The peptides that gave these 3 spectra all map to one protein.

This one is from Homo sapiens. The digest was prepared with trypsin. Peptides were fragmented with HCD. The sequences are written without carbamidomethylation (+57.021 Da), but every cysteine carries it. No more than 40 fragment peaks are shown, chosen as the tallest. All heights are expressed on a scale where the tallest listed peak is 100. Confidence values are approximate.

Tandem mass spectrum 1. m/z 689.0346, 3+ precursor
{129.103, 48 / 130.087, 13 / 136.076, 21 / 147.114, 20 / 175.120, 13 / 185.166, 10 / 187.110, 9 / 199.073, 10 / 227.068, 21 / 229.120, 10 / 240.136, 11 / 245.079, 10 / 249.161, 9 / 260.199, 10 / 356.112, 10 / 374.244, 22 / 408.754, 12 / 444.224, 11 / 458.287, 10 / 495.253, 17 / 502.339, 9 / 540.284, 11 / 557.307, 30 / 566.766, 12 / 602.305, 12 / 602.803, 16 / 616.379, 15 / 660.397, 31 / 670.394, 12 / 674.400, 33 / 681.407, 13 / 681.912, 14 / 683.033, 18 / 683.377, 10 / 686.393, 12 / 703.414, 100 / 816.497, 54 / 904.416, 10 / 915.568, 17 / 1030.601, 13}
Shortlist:
1) EDEEKKYLDVISNKNIK 99%
Peak annotations: {"y1 +K": 147.114, "y2 +I": 260.199, "y3 +N": 374.244, "y4 +K": 502.339, "y5 +N": 616.379, "y6 +S": 703.414, "y7 +I": 816.497, "y7^2": 408.754, "y8 +V": 915.568, "y8^2": 458.287, "y9 +D": 1030.601, "b2 +ED": 245.079, "y1-H2O": 129.103, "y1-NH3": 130.087, "y6-NH3": 686.393, "b2-H2O": 227.068, "b3-H2O": 356.112, "b7-H2O": 904.416, "b9-H2O^2": 566.766, "p-H2O^3": 683.033, "int(LD)": 229.120, "int(SNKN)": 444.224, "imm(Y)": 136.076}

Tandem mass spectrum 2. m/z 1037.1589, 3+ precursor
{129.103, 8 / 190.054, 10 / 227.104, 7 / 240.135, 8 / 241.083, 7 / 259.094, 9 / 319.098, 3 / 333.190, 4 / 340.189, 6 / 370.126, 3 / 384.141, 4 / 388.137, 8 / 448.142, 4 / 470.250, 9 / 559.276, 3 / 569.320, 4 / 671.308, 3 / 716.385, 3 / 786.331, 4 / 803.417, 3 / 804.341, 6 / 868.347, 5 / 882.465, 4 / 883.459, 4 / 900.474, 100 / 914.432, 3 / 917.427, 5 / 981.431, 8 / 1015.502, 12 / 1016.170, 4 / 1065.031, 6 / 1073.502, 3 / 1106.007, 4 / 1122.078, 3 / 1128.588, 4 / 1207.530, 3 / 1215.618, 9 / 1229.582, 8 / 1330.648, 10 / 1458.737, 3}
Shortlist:
1) (ac)-M(ox)EEEKYLPELMAEKDSLDPSFVHASR 99%
Peak annotations: {"y3 +ASR": 333.190, "y4 +H": 470.250, "y5 +V": 569.320, "y6 +F": 716.385, "y7 +S": 803.417, "y8 +P": 900.474, "y9 +D": 1015.502, "y10 +L": 1128.588, "y11 +S": 1215.618, "y12 +D": 1330.648, "y13 +K": 1458.737, "y19^2": 1065.031, "b1 +(ac)-M(ox)": 190.054, "b2 +E": 319.098, "b3 +E": 448.142, "b6 +EKY": 868.347, "b7 +L": 981.431, "b9 +PE": 1207.530, "y8-H2O": 882.465, "b3-CH4SO": 384.141, "b6-CH4SO": 804.341, "b7-CH4SO": 917.427, "int(PE)": 227.104, "int(EE-H2O)": 241.083, "int(EE)": 259.094, "int(LPE)": 340.189, "int(EEE-H2O)": 370.126, "int(EEE)": 388.137, "int(PELMAE)": 671.308}

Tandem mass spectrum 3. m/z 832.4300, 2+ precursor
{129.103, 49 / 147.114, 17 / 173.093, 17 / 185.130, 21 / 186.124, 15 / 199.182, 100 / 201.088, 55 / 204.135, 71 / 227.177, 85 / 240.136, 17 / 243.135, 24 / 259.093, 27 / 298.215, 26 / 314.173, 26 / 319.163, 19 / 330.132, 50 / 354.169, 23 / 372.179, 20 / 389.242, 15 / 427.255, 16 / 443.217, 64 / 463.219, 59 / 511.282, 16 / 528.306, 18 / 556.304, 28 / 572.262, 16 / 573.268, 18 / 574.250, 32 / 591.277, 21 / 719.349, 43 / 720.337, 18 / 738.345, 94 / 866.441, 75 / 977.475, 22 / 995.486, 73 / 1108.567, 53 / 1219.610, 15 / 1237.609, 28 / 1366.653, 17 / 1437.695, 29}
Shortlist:
1) LLAEEIEKFQGSDGK 90%
Peak annotations: {"y1 +K": 147.114, "y2 +G": 204.135, "y3 +D": 319.163, "y5 +GS": 463.219, "y6 +Q": 591.277, "y7 +F": 738.345, "y8 +K": 866.441, "y9 +E": 995.486, "y10 +I": 1108.567, "y11 +E": 1237.609, "y12 +E": 1366.653, "y13 +A": 1437.695, "y13^2": 719.349, "b2 +LL": 227.177, "b3 +A": 298.215, "b4 +E": 427.255, "b5 +E": 556.304, "y1-H2O": 129.103, "y2-H2O": 186.124, "y6-H2O": 573.268, "y6-NH3": 574.250, "y7-H2O": 720.337, "y9-H2O": 977.475, "y11-H2O": 1219.610, "a2": 199.182, "a5": 528.306, "int(AE-CO)": 173.093, "int(LA)": 185.130, "int(AE)": 201.088, "int(EI)": 243.135, "int(EE)": 259.093, "int(LAE)": 314.173, "int(AEE)": 330.132, "int(EEI-H2O)": 354.169, "int(EEI)": 372.179, "int(LAEE)": 443.217}

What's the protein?
KH domain-containing, RNA-binding, signal transduction-associated protein 2 (KHDRBS2, Q5VWX1).

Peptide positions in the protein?
MEEEKYLPELMAEKDSLDPSFVHASR (1-26), LLAEEIEKFQGSDGK (27-41), EDEEKKYLDVISNKNIK (43-59).

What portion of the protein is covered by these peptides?
Coverage: 58 of 349 residues, 17%.